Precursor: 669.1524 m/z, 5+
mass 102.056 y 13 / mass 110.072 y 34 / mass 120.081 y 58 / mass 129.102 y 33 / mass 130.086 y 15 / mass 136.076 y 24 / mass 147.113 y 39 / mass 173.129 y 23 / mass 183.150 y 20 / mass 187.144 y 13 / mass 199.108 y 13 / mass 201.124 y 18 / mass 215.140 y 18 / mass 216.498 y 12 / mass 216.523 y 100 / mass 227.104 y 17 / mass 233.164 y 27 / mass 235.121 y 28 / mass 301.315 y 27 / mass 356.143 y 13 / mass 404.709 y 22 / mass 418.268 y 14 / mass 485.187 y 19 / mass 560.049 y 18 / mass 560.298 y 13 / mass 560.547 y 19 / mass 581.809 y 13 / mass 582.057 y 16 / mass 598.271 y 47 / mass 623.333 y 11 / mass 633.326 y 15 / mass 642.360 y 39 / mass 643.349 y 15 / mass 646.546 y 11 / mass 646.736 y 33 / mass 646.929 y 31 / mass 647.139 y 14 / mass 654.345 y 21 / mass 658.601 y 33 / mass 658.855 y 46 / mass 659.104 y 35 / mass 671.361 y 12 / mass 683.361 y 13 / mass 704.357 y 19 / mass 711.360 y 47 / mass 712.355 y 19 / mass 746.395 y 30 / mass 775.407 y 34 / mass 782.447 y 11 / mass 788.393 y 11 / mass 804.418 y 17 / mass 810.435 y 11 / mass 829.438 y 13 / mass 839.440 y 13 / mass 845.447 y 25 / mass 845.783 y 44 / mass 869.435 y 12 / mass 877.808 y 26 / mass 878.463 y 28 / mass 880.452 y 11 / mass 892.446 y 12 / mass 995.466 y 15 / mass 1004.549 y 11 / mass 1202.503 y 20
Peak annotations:
147.113: y1 +K
418.268: y4 +SIA
782.447: y7 +NLH
746.395: y20^3
775.407: y21^3 +S
845.447: y23^3 +PI
877.808: y24^3 +P
598.271: b5
711.360: b6 +L
892.446: b16^2
129.102: y1-H2O
130.086: y1-NH3
201.124: y2-NH3
183.150: a2
683.361: a6
356.143: PEE internal
485.187: PEEE internal
102.056: Imm-E
110.072: Imm-H
845.783: y23^3+i
Ranked matches:
* IPEEELPPISPEHSVEEVHQAVLNLHSIAK (highly likely)
Modifications: none; Elemental formula: C149H237N39O48; Monoisotopic mass: 3340.7303 Da; Precursor error: -1.4 ppm; Share of listed intensity explained: 34%; Source protein: DIS3-like exonuclease 2 (Dis3l2, Q8CI75); Protein's organism: Mus musculus; Measured neutral mass: 3340.726 Da; Order taken from the database: I1-E5, P8-I9, P11-E16, E17-L23, N24-H26, S27-A29

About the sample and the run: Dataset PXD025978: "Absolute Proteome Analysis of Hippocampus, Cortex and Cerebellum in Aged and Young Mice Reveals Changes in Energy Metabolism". The material is from Mus musculus. Protease for the digest: trypsin. Instrument and fragmentation method: Q Exactive HF, HCD.